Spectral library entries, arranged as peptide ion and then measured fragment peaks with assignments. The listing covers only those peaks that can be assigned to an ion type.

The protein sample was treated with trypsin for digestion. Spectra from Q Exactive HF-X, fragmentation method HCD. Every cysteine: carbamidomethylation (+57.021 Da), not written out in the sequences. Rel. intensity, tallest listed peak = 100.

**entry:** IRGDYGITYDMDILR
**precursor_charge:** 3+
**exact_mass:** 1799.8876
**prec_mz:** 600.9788
        mass         Int.          ion
======================================
     762.396          100           y6
     662.334           85           b6
     136.078           64        imm Y
     775.418           55           b7
     925.457           53           y7
     647.362           53           y5
     516.320           39           y4
     747.424           38           a7
     175.121           33           y1
    1026.505           33           y8
     401.292           28           y3
     858.460           22       b8-H2O
     442.244           17           b4
     438.739           14        b8 2+
     380.148           12 internal TYD
Match probability: 99%